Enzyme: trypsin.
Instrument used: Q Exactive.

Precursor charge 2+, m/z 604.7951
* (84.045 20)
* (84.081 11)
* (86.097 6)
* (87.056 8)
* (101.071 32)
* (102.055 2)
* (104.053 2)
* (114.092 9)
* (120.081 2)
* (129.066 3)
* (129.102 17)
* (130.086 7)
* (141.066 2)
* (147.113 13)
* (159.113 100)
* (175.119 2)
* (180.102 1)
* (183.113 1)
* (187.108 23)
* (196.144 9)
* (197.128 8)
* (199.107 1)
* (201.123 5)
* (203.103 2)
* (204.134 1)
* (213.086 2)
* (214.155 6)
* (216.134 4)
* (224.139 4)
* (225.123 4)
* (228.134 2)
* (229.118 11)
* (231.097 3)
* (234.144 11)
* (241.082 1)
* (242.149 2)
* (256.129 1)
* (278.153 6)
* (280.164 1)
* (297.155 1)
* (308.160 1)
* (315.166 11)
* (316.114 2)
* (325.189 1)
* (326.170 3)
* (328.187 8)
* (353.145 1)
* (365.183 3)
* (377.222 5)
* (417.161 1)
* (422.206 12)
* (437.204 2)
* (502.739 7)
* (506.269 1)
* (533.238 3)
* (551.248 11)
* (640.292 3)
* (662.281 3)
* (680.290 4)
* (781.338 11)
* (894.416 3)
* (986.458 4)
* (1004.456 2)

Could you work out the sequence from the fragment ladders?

The precursor appears at m/z 604.7951 with charge 2+; its neutral mass is 1207.576 Da.

Stepping through the y ions from the C-terminus, beginning from water plus a proton (19.018):
y1 147.113: +128.095 = K
y2 234.144: +87.031 = S
y3 365.183: +131.039 = M
y4 422.206: +57.023 = G
y5 551.248: +129.042 = E
y6 680.290: +129.042 = E
y7 781.338: +101.048 = T
y8 894.416: +113.078 = L/I
Last y ion to MH+: 314.17 = maybe K + W; order not shown

From a start of one proton (1.007), the b ions read from the N-terminal end:
b2 187.108: +186.101 = maybe S + V; order not shown
b3 315.166: +128.058 = Q

The steps fix [186.101]QLTEEGMSK, where a mass stands for residues that they leave open. Leu and Ile weigh the same, so both are written L.

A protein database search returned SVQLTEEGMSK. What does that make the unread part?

- SV: calculated 186.100, observed 186.101
Total: 1207.575 Da calculated, 1207.576 Da from the precursor.

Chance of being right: 99%
Identified fragments:
mz,ion
147.113,y1
234.144,y2
365.183,y3
422.206,y4
551.248,y5
680.290,y6
781.338,y7
894.416,y8
187.108,b2
315.166,b3
129.102,y1-H2O
130.086,y1-NH3
216.134,y2-H2O
533.238,y5-H2O
662.281,y6-H2O
502.739,y9-H2O^2
297.155,b3-H2O
159.113,a2
203.103,TE-CO internal
213.086,TE-H2O internal
214.155,QL-CO internal
228.134,VQ internal
231.097,TE internal
242.149,QL internal
316.114,EEG internal
417.161,TEEG internal
84.045,imm E-H2O
84.081,imm K-NH3
86.097,imm L/I
101.071,imm Q
102.055,imm E
104.053,imm M